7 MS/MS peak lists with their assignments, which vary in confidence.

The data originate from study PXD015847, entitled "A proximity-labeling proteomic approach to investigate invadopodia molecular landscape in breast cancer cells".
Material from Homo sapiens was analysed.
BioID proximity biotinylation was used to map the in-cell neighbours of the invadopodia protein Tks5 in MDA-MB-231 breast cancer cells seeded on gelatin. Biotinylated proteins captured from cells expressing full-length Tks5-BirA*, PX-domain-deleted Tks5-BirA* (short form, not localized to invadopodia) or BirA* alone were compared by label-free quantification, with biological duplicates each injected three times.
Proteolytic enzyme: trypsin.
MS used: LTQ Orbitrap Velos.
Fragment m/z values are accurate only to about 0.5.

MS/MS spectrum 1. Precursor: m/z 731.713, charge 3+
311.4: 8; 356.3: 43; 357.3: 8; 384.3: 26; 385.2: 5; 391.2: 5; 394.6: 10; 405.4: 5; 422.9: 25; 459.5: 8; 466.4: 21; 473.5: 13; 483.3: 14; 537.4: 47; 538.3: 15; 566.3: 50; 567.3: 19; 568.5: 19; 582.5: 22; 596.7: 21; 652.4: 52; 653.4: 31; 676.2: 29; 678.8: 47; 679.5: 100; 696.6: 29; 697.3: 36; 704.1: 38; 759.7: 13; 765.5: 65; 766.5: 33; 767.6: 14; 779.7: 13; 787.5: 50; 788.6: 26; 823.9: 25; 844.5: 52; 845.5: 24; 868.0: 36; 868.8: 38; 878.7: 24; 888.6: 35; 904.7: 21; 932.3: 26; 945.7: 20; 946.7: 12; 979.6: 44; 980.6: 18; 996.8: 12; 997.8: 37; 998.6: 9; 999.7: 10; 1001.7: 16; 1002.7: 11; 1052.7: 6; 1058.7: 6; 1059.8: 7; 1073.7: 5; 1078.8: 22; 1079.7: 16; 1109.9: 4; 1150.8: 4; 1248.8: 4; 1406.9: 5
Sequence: SDQQAQVH(+57.02)QLLTPASAISNK
ID confidence: 30%
Other candidates: none of these (70%)
Fragment assignments:
| m/z | ion |
|---|---|
| 787.5 | y8 |
| 704.1 | b12++ |
| 868.0 | y16++ |
| 888.6 | y9 |
| 788.6 | y8 isotope |
| 932.3 | y17++ |
| 596.7 | b10++ |
| 1001.7 | y10 |
| 1002.7 | y10 isotope |
| 394.6 | y8++ |
| 1406.9 | b12 |

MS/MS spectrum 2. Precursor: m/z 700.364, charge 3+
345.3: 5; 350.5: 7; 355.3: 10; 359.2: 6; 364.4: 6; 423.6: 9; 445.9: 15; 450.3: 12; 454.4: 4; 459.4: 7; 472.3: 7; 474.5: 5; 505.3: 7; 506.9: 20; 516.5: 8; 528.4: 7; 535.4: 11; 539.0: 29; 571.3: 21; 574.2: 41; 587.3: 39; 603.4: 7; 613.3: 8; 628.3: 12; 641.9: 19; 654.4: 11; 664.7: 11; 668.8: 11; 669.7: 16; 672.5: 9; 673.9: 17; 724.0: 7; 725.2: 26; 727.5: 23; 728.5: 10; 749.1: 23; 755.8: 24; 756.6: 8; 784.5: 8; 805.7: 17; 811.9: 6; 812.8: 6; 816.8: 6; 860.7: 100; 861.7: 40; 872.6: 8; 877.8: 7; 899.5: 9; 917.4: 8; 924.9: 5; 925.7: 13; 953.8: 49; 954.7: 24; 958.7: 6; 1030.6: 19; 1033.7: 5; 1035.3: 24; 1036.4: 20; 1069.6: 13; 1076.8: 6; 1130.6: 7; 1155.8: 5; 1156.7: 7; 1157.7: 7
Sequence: none found

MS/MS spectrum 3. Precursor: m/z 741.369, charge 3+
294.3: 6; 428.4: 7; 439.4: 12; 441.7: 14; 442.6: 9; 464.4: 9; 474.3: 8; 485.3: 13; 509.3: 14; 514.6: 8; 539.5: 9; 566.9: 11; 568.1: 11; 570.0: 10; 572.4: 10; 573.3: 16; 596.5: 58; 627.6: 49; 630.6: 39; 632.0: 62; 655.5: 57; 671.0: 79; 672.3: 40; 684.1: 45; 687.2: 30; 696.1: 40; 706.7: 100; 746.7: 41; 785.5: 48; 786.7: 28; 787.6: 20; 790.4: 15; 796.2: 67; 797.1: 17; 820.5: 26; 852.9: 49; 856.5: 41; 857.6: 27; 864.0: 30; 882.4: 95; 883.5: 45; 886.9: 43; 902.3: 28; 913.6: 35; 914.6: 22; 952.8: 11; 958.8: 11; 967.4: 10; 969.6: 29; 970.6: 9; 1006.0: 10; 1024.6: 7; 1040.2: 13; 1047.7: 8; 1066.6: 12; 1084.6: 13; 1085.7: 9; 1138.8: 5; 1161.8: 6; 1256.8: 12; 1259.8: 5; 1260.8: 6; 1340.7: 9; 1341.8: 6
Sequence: (+26.02)-YFHVVIAGPQDSPFEGGTFK
ID confidence: 80%
Other candidates: none of these (20%)
Fragment assignments:
| m/z | ion |
|---|---|
| 882.4 | y8 |
| 671.0 | b12++ |
| 655.5 | y12++ |
| 627.6 | b11++ |
| 785.5 | b6 or y7 |
| 883.5 | y8 isotope |
| 684.1 | y13++ |
| 856.5 | b7 |
| 913.6 | b8 |
| 969.6 | y9 |
| 573.3 | b4 |
| 509.3 | y5 |
| 485.3 | y9++ |
| 1084.6 | y10 |
| 1066.6 | y10-H2O |
| 570.0 | b10++ |
| 1085.7 | y10 isotope |
| 970.6 | y9 isotope |
| 1340.7 | b12 |
| 474.3 | b3 |
| 294.3 | y2 |
| 1341.8 | b12 isotope |
| 1138.8 | b10 |

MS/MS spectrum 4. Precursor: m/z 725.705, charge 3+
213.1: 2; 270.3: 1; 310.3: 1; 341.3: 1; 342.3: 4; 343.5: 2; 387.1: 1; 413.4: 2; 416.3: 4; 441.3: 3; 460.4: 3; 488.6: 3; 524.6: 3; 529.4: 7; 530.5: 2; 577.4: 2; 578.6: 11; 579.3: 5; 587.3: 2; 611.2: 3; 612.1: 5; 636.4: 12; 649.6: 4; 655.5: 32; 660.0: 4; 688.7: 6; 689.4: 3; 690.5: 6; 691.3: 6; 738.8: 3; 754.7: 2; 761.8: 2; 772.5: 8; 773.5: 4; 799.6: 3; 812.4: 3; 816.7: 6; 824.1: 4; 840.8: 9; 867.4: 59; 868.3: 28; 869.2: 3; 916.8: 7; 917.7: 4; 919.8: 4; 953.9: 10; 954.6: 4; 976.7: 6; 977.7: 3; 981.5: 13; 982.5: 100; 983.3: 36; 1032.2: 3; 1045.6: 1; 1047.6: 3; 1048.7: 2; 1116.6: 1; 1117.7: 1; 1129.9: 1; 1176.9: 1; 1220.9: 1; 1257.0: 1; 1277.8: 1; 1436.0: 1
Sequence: unassigned

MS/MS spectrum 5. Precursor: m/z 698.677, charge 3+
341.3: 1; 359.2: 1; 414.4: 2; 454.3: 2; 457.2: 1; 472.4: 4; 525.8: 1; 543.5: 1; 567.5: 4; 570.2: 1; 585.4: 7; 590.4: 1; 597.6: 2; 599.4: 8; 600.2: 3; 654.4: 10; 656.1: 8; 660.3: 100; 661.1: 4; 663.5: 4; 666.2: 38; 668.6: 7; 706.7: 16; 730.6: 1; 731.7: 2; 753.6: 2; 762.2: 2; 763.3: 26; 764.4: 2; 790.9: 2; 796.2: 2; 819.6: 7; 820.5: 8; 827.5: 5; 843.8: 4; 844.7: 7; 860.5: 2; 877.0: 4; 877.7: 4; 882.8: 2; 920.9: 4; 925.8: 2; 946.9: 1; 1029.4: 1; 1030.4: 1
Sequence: S(+79.97)SSDLITLPATTPPC(+57.02)PTKK
ID confidence: 45%
Other candidates: SS(+79.97)SDLITLPATTPPC(+57.02)PTKK (40%); SSS(+79.97)DLITLPATTPPC(+57.02)PTKK (15%)
Fragment assignments, assuming the first:
| m/z | ion |
|---|---|
| 666.2 | prec-H3PO4+++ |
| 763.3 | y14++ |
| 706.7 | y13++ |
| 656.1 | y12++ |
| 599.4 | y11++ |
| 819.6 | y15++ |
| 827.5 | y7 |
| 877.0 | y16++ |
| 472.4 | b5-H3PO4 |
| 925.8 | b18-H3PO4++ |

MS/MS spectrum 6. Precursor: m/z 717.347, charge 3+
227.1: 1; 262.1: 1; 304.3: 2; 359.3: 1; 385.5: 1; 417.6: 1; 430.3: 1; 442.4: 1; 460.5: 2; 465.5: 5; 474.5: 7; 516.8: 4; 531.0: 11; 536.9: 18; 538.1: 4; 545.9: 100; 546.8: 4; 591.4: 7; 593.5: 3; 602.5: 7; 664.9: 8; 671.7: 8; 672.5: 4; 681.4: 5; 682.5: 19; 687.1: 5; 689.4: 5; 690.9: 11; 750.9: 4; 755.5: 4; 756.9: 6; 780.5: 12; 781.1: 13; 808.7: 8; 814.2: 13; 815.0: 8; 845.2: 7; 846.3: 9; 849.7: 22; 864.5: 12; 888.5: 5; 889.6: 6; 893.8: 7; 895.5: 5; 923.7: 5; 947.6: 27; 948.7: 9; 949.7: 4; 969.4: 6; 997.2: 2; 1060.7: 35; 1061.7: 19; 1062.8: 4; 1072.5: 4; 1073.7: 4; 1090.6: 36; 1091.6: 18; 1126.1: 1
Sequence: none found

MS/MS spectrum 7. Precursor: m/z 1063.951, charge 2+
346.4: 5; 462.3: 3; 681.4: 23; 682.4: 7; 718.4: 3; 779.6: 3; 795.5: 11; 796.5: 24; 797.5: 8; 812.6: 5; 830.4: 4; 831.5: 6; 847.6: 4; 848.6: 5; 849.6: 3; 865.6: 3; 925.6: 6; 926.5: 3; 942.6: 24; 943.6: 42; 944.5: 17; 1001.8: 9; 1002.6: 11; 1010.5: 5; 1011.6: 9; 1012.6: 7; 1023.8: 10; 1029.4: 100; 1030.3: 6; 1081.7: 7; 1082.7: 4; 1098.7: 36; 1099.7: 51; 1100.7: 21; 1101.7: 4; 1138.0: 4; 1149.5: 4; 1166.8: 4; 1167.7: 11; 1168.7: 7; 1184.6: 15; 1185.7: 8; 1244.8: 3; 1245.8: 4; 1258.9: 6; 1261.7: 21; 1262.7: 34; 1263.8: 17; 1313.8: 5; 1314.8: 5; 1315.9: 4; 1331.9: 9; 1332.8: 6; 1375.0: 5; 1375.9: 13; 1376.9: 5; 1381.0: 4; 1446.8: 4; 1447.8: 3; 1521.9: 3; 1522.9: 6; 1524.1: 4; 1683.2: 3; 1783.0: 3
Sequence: SENNC(+57.02)FLYGVFN(+0.98)GYDGNR
ID confidence: 95%
Fragment assignments:
| m/z | ion |
|---|---|
| 1099.7 | y10 |
| 943.6 | y8 |
| 1262.7 | y11 |
| 796.5 | y7 |
| 681.4 | y6 |
| 1100.7 | y10 isotope |
| 1263.8 | y11 isotope |
| 944.5 | y8 isotope |
| 1184.6 | b10 |
| 1375.9 | y12 |
| 1167.7 | b10-NH3 |
| 1011.6 | b8-NH3 |
| 1331.9 | b11 |
| 1185.7 | b10 isotope |
| 797.5 | y7 isotope |
| 682.4 | y6 isotope |
| 1081.7 | y10-H2O |
| 1012.6 | b8-NH3 isotope |
| 1168.7 | b10-NH3 isotope |
| 1332.8 | b11 isotope |
| 1522.9 | y13 |
| 925.6 | y8-H2O |
| 1010.5 | b8-H2O |
| 346.4 | y3 |
| 1376.9 | y12 isotope |
| 1314.8 | b11-NH3 |
| 1313.8 | b11-H2O |
| 848.6 | b7-NH3 |
| 1446.8 | b12 |
| 847.6 | b7-H2O |
| 1166.8 | b10-H2O |
| 1315.9 | b11-NH3 isotope |
| 849.6 | b7-NH3 isotope |
| 1447.8 | b12 isotope |
| 865.6 | b7 |
| 1244.8 | y11-H2O |